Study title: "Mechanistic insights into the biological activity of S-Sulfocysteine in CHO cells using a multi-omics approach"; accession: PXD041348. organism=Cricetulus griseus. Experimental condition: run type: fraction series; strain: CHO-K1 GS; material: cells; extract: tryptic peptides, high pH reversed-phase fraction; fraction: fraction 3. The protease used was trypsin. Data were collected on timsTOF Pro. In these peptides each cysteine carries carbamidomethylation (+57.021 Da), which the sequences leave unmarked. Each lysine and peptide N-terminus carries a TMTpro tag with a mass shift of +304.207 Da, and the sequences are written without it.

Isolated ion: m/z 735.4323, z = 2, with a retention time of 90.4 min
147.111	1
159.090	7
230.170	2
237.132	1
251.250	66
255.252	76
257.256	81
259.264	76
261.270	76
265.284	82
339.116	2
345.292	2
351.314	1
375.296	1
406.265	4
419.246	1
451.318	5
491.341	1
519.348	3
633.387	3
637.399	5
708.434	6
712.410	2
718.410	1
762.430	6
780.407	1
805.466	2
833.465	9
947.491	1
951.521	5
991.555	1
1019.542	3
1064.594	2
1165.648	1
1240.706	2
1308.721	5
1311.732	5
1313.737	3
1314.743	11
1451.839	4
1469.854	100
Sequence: TINEAWK 0.90
Mods: only the fixed ones | Elemental formula: C55[13C]14H110N12[15N]4O18 | Calculated mass: 1468.8535 Da | Bond coverage: 6 of 6 | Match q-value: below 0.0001 | Neutral mass: 1468.850 Da
What each peak is: 451.318 = y1; 637.399 = y2; 708.434 = y3; 419.246 = y4^2+; 951.521 = y5; 1064.594 = y6; 406.265 = b1; 519.348 = b2; 633.387 = b3; 762.430 = b4; 833.465 = b5; 1019.542 = b6; 805.466 = a5; 991.555 = a6; 1469.854 = precursor; 159.090 = imm W